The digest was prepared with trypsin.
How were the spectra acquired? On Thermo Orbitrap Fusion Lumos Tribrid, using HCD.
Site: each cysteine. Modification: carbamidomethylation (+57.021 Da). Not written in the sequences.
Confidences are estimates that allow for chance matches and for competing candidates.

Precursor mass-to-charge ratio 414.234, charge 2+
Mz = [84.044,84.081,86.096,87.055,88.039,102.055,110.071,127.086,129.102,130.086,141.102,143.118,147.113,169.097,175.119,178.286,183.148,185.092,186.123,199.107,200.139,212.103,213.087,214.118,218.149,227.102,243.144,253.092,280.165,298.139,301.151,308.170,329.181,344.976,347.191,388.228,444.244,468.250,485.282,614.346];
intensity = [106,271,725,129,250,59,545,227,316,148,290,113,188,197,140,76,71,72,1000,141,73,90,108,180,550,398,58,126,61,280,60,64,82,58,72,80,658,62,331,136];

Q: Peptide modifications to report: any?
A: No, nothing to report.

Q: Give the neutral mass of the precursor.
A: 826.453 Da [(m/z − 1.00728) × 2].

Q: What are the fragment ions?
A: {"Imm-E-H2O": 84.04, "Imm-K-NH3": 84.08, "Imm-L/I": 86.10, "a1": 87.06, "Imm-E": 102.06, "y1-H2O": 129.10, "y1-NH3": 130.09, "y1": 147.11, "a2": 186.12, "PE-CO internal": 199.11, "y2-H2O": 200.14, "b2": 214.12, "y2": 218.15, "PE internal": 227.10, "a3": 243.14, "PEA internal": 298.14, "y3-H2O": 329.18, "y3": 347.19, "y4": 444.24, "y6": 614.35}

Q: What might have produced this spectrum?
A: NVGLPEAK
Match probability: 0.99

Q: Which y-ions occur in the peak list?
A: y1, y2, y3, y4 and y6.

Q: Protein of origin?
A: Integrin alpha-2 (ITGA2, P17301), residues 31 to 38.

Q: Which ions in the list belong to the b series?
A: b2.